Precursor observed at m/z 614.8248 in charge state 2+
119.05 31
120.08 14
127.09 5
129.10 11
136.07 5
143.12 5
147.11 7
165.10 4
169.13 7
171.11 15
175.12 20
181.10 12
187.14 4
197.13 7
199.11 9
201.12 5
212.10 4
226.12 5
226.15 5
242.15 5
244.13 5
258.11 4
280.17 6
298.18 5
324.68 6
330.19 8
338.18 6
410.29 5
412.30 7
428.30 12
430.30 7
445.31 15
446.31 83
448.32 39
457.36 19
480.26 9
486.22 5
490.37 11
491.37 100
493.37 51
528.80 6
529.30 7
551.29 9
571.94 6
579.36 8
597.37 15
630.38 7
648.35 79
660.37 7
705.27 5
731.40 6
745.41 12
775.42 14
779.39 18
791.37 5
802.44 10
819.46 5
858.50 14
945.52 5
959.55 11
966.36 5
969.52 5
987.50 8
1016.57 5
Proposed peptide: GDPTLDAGELLK - 90%
Chemical formula: C53H89N13O20
Calculated mass: 1227.6347 Da
Explained intensity: 9%
Bond coverage: 6 of 11
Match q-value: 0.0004
From protein: Alkyl hydroperoxide reductase C (ahpC, P9WQB7)
Species: Mycobacterium tuberculosis
Precursor neutral mass: 1227.635 Da
Order taken from the database: G1-D2, A7-L11
Peak identities:
y(8): 858.50
y(7): 745.41
y(1)-18: 129.10
y(9): 959.55
y(6): 630.38
y(1): 147.11
y(10)^2+ M+1: 529.30
y(10)^2+: 528.80
Another precursor seems to contribute: FC[+57.0215]GAEGTENVMPASAFR (3+), giving y(1) 175.12, y(4) 480.26, y(5) 551.29, y(6) 648.35, y(7) 779.39, b(9) 966.36

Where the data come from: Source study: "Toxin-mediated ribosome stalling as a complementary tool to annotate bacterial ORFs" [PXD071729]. The sample is from Mycobacterium tuberculosis H37Rv. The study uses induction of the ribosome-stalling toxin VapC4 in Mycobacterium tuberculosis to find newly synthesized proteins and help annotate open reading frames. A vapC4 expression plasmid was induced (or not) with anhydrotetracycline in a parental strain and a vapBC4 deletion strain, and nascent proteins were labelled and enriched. Proteins were digested with trypsin. The mass spectrometer was Orbitrap Eclipse.